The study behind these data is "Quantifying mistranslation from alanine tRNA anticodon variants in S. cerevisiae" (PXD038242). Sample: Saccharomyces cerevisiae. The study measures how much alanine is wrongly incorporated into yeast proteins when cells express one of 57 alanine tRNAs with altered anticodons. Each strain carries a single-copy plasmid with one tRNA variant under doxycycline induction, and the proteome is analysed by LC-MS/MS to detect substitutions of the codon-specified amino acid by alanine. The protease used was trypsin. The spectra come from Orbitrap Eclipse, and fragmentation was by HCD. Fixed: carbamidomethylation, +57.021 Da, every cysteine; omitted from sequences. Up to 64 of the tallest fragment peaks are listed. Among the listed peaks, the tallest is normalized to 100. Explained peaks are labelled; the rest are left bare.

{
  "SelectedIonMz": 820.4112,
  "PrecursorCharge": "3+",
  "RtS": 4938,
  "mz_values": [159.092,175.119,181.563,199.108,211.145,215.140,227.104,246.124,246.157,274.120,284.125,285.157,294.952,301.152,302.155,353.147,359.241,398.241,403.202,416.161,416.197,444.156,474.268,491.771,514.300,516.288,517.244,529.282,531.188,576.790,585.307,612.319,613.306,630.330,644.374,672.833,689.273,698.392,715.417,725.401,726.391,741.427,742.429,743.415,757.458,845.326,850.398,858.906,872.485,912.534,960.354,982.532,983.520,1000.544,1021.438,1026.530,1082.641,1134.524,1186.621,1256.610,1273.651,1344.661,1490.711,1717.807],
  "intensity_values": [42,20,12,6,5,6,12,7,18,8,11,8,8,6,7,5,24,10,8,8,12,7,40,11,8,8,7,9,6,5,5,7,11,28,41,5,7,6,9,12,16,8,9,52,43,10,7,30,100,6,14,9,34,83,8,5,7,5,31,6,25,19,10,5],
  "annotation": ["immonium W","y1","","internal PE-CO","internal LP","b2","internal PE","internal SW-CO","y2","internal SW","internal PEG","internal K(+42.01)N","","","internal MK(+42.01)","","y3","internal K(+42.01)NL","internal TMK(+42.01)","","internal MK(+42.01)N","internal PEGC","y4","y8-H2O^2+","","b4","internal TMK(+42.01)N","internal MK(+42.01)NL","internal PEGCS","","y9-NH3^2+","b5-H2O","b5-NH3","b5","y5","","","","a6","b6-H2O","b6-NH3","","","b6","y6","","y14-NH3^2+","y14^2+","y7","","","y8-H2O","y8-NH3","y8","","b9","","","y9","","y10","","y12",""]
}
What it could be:
* ITMK(+42.01)NLPEGCSWQDLK(+42.01)DLAR | 90%
Modified residues: acetylation on K4 and acetylation on K16 | Matched intensity: 83% | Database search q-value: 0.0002 | Protein match: Serine/arginine (SR)-type shuttling mRNA binding protein NPL3 (NPL3, Q01560)